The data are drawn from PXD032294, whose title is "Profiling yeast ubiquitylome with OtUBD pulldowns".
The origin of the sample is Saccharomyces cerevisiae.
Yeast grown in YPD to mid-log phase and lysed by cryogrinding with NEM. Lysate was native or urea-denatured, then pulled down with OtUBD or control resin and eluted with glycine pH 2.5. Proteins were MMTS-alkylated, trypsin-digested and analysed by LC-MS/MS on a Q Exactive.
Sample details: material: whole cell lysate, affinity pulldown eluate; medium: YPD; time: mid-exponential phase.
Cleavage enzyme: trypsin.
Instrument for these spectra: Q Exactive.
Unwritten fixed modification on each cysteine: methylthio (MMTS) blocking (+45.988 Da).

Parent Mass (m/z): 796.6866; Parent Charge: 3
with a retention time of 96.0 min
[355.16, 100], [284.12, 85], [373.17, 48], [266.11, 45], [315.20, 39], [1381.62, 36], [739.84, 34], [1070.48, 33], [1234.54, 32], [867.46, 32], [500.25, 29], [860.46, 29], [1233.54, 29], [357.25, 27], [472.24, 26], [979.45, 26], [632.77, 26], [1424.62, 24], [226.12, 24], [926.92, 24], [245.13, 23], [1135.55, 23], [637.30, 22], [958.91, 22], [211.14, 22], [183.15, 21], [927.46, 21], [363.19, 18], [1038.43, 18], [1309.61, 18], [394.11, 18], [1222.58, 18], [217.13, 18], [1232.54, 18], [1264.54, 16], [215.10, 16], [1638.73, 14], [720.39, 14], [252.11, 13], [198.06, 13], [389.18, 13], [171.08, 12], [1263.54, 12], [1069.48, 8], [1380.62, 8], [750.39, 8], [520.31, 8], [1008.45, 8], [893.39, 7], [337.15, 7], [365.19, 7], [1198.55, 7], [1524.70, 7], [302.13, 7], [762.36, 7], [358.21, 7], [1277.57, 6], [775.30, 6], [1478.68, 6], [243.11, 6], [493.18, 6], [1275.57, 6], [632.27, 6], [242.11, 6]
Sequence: [Acetyl]-ASTAVMM[Oxidation]DVDSSGVNDLHHSEK
Probability correct: 90%
Runners-up: [Acetyl]-ASTAVM[Oxidation]MDVDSSGVNDLHHSEK, probability 5%
The fragments leave the site open.
Monoisotopic mass: 2387.0369 Da | Precursor error: +0.4 ppm | Taxon: Saccharomyces cerevisiae | Stretches of unproven order: A1-T3, G13-V14, N15-D16, S20-K22
Ions assigned (top candidate): y3 (363.19), y4 (500.25), y5 (637.30), y6 (750.39), y8 (979.45), y10 (1135.55), y11 (1222.58), y12 (1309.61), y13 (1424.62), y14++ (762.36), y15 (1638.73), y16++ (893.39), y17++ (958.91), y18++ (1008.45), b3 (302.13), b4 (373.17), b5 (472.24), y4-NH3++ (242.11), b3-H2O (284.12), b4-H2O (355.16), internal MM[Oxidation]D (394.11), internal VMM[Oxidation]D (493.18)